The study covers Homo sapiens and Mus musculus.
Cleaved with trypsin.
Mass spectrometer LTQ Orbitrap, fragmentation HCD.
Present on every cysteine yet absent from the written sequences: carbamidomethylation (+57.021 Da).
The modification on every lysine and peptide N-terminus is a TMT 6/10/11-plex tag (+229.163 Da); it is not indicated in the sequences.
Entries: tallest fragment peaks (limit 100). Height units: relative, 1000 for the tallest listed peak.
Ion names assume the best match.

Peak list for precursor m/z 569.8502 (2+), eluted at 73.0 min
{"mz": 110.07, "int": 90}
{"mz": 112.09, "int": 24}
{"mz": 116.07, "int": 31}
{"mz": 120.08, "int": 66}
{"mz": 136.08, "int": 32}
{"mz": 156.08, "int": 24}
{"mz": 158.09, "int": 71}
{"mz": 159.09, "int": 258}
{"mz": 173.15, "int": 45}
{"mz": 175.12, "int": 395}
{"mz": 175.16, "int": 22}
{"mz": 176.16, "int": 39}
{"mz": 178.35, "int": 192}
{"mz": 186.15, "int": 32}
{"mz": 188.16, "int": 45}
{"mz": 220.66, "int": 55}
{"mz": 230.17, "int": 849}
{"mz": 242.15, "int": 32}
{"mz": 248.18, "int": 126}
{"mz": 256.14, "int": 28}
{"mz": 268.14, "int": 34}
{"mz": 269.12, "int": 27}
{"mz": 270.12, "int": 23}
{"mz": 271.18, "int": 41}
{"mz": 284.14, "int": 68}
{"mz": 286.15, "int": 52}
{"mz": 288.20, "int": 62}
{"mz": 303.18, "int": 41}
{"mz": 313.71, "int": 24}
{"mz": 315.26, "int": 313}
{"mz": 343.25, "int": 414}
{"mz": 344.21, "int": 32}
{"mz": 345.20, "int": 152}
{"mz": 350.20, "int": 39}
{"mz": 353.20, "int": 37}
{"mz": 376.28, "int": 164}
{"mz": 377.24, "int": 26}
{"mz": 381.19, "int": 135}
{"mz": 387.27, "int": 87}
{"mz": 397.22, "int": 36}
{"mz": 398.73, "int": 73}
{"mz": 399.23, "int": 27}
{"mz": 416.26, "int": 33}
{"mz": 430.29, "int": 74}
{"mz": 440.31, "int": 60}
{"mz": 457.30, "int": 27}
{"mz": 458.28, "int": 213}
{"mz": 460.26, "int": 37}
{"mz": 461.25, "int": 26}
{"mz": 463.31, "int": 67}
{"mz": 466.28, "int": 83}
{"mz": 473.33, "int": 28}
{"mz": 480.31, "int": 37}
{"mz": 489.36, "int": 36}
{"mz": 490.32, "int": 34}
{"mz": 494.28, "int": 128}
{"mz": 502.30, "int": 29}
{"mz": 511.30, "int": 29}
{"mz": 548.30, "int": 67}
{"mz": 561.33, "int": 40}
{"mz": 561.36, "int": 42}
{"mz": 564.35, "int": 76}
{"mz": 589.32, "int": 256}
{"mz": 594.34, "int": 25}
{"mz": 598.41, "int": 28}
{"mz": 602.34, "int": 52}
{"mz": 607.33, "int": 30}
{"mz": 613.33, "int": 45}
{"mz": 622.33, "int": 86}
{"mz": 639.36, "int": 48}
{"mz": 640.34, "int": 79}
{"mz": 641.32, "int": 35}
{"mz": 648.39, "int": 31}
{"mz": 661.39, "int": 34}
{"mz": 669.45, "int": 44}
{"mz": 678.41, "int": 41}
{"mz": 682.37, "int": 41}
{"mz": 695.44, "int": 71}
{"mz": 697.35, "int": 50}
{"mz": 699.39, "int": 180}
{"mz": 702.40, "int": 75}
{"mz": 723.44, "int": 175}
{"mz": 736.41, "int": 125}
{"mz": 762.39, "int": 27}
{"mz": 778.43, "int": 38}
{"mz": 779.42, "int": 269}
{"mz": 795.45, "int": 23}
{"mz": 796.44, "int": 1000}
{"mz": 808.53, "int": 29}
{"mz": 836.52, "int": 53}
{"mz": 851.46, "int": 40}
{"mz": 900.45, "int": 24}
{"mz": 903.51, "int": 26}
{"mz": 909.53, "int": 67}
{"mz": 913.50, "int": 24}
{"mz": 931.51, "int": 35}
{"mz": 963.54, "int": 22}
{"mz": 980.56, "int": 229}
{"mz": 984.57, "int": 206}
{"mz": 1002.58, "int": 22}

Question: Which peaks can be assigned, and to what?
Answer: y1 = 175.12, y2 = 303.18, y3 = 416.26, y4 = 602.34, y5 = 699.39, y5^2+ = 350.20, y6 = 796.44, y6^2+ = 398.73, b1 = 343.25, b2 = 440.31, b4 = 723.44, b5 = 836.52, y1-NH3 = 158.09, y2-NH3 = 286.15, y3-NH3 = 399.23, y5-NH3 = 682.37, y6-NH3 = 779.42, a1 = 315.26, a4 = 695.44, a5 = 808.53, int PPW = 381.19, int PWL = 397.22, int PPWL = 494.28, int PPWLQ = 622.33, immonium R-NH3 = 112.09, immonium W = 159.09, whole tag = 230.17

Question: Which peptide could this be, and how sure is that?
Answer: LPPWLQR [0.98]

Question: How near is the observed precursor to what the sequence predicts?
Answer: Calc. m/z 569.8504, error -0.3 ppm.

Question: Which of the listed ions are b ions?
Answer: b1, b2, b4 and b5.

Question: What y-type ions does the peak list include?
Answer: y1, y2, y3, y4, y5 and y6.